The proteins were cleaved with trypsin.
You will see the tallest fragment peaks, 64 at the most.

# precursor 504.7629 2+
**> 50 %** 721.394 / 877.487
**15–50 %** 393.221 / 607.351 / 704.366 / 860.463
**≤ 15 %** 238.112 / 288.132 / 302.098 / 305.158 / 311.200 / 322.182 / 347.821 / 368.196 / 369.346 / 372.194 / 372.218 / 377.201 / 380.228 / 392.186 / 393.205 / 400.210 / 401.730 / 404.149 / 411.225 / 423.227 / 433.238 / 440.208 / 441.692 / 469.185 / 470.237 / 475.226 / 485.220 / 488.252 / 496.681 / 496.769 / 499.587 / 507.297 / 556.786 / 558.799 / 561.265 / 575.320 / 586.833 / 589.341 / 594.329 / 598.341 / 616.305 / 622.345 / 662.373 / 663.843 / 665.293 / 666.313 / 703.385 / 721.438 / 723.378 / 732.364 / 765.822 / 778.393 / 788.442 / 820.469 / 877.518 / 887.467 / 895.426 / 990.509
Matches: {"MGVNTLAFR": 0.99}
Molecular formula: C44H73N13O12S | Calculated monoisotopic mass: 1007.5222 Da | Bonds covered: 6 of 8 | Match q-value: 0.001 | Residues whose order the peaks leave open: T5-L6, F8-R9
Labelled peaks: {"b3": 288.13, "y2-NH3": 305.16, "y2": 322.18, "y3": 393.22, "y7-H2O²⁺": 401.73, "TLAF internal": 433.24, "b5-H2O": 485.22, "y5-H2O": 589.34, "y5": 607.35, "b6": 616.31, "y6-H2O": 703.39, "y6-NH3": 704.37, "y6": 721.39, "y7": 820.47, "y8-NH3": 860.46, "y8": 877.49}